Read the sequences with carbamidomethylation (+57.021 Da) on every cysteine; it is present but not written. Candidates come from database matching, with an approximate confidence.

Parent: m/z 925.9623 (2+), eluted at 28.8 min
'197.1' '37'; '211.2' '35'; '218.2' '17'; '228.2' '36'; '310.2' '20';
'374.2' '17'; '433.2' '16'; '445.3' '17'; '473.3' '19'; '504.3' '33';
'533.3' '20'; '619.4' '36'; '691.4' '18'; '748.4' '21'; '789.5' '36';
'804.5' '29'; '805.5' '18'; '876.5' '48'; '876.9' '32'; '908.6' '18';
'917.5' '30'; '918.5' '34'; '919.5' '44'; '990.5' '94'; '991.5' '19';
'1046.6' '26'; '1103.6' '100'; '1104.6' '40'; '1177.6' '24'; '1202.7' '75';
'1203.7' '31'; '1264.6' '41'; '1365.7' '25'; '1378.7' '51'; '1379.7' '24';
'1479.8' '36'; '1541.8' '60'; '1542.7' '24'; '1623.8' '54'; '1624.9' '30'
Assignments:
218.2 y2
691.4 y6
804.5 y7
919.5 y8
990.5 y9
1103.6 y10
1202.7 y11
1365.7 y12
1479.8 y14
1623.8 y16
876.5 y17++
228.2 b2
748.4 b8
211.2 b2-NH3
805.5 y7 13C
991.5 y9 13C
1104.6 y10 13C
1203.7 y11 13C
1624.9 y16 13C
Sequence: VQGSGGYVIADLTDEQAK (near certain)
Molecular formula: C79H127N21O30
Backbone bonds with an ion: 11 of 17
Source protein: Uncharacterized protein (Nmar_0689, A9A496)
Protein's organism: Nitrosopumilus maritimus

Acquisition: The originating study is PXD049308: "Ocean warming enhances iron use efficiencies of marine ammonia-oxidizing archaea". Sample species: Nitrosopumilus maritimus SCM1. Sample details: strain: SCM1; material: whole cells; medium: trace metal clean medium with 1 mM ammonia. Peptides were generated by digestion with trypsin. Spectrometer: Orbitrap Fusion. The fragment scans are low resolution (about ±0.5 m/z).